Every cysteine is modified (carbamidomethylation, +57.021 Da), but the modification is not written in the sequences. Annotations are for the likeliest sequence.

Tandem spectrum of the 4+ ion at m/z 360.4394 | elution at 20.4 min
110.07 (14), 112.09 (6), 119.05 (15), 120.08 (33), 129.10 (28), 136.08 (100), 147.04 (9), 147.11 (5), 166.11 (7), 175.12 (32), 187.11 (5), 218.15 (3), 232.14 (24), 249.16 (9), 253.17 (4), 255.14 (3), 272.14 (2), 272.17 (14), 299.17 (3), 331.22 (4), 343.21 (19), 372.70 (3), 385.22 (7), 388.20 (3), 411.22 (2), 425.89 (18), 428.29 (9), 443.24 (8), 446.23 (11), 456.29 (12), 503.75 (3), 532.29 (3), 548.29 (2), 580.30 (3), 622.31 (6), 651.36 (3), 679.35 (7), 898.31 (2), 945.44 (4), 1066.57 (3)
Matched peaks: 175.12 -> y1 +R; 331.22 -> y2 +R; 166.11 -> y2++; 299.17 -> y4++ +HE; 372.70 -> y5++ +F; 446.23 -> y6++ +F; 503.75 -> y7++ +D; 388.20 -> y8+++ +R; 425.89 -> y9+++ +I; 548.29 -> b4; 443.24 -> y3-NH3; 580.30 -> y4-NH3; 249.16 -> a2; 385.22 -> IRD internal; 532.29 -> IRDF internal; 110.07 -> immonium H; 112.09 -> immonium R-NH3; 120.08 -> immonium F; 136.08 -> immonium Y
Potential peptides:
1. YIRDFFHERR (confident)
PTMs: none
Elemental formula: C66H95N21O16
Theoretical neutral mass: 1437.7266 Da
Mass error: +1.3 ppm
Matched intensity: 59%
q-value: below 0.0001
Protein: lysine--tRNA ligase (SMACR_01083, A0A8S8ZWU0)
Order taken from the database: H7-E8

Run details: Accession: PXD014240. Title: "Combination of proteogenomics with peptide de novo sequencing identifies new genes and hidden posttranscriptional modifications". Sample: Sordaria macrospora. Experimental condition: strain: R19027 (wild type); genotype: wild type; genome: PRJNA391581; material: mycelium; time: 7 days; medium: BMM liquid medium; method: trypsin digestion, pH 8. Digestion of the proteins employed trypsin.